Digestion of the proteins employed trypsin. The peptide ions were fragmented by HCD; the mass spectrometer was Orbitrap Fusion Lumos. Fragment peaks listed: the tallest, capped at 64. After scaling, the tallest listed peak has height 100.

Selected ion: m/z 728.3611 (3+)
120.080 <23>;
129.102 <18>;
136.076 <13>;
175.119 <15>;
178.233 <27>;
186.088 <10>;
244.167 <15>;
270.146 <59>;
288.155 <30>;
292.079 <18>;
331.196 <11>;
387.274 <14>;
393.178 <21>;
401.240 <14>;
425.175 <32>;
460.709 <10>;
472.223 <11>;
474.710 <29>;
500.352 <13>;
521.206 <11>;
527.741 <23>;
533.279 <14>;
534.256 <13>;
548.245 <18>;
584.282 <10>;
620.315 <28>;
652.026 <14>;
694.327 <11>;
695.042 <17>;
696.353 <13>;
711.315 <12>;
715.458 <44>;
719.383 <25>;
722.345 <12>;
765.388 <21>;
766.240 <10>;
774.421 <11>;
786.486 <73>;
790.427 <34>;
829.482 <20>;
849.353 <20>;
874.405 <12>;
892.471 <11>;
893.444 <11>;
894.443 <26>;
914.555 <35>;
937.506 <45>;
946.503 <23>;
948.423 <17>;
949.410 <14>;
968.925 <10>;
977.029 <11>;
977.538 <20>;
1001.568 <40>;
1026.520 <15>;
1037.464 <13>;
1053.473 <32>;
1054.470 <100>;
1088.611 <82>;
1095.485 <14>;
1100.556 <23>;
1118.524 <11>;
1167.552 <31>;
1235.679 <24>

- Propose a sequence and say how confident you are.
  MC[Carbamidomethyl]GKPAGM[Oxidation]VFSSQANTLLVR (highly likely, 90%)

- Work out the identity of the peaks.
  y1+ = 175.12; y3+ = 387.27; y4+ = 500.35; y6+ = 715.46; y7+ = 786.49; y8+ = 914.56; y9+ = 1001.57; y10+ = 1088.61; y11+ = 1235.68; y18++ = 946.50; y19++ = 1026.52; b2+ = 292.08; b8+ = 849.35; b8++ = 425.18; b9+ = 948.42; b9++ = 474.71; b10+ = 1095.49; b10++ = 548.25; y18-H2O++ = 937.51; internal AN = 186.09; internal PAGM[Oxidation]V = 472.22; Imm-F = 120.08

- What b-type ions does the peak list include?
  b2, b8, b9 and b10.

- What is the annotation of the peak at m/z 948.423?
  Assignment for m/z 948.423: b9+, i.e. the first 9 residues (MCGKPAGMV), charge 1+.

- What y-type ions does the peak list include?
  y1, y3, y4, y6, y7, y8, y9, y10, y11, y18 and y19.

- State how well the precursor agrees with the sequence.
  Calculation gives m/z 728.3638, hence an error of -3.8 ppm.